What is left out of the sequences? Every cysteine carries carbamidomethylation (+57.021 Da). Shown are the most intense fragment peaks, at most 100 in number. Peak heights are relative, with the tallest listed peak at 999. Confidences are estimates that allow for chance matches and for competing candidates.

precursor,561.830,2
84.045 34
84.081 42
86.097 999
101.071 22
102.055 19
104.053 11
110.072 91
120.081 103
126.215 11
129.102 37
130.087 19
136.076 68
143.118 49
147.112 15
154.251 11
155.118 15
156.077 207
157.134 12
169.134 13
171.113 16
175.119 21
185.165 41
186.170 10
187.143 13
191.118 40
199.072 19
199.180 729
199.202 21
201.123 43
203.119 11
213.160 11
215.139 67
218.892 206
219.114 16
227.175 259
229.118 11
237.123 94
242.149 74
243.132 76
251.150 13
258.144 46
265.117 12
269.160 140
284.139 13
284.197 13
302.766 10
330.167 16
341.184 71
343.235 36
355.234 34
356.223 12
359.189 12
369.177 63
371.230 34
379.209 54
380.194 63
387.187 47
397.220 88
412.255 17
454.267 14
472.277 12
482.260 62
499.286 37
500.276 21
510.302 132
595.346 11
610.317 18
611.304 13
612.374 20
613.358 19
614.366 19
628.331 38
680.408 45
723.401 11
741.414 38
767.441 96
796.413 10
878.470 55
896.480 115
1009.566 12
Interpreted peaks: 84.045 imm. E-H2O | 86.097 imm. L/I | 101.071 imm. Q | 102.055 imm. E | 110.072 imm. H | 143.118 int GI-CO | 156.077 y1 | 171.113 int GI | 199.180 a2 | 215.139 int LE-CO | 227.175 b2 | 242.149 int IQ | 243.132 int LE | 251.150 y2-H2O | 258.144 int SGI | 269.160 y2 | 284.197 int GII | 330.167 int LES | 355.234 int IIQ | 371.230 int SGII | 379.209 y3-H2O | 380.194 y3-NH3 | 387.187 int LESG | 397.220 y3 | 412.255 int GIIQ | 472.277 a5 | 482.260 b5-H2O | 500.276 b5 | 510.302 y4 | 595.346 b6-H2O | 613.358 b6 | 680.408 y6 | 767.441 y7 | 878.470 y8-H2O | 896.480 y8 | 1009.566 y9
Peptide candidates:
1. LLESGIIQIH, 99%
Mods: none; Share of listed intensity explained: 74%; Backbone bonds with an ion: 9 of 9; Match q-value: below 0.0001; Precursor neutral mass: 1121.645 Da

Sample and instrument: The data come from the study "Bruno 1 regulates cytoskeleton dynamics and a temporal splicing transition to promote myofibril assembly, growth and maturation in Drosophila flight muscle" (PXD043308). The biological source of the sample is Drosophila melanogaster. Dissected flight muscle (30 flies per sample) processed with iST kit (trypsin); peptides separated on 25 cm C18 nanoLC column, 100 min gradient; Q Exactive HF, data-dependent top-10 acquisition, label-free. Experimental condition: material: flight muscle. The protease used was trypsin. Note that the data were acquired on Q Exactive HF with HCD fragmentation.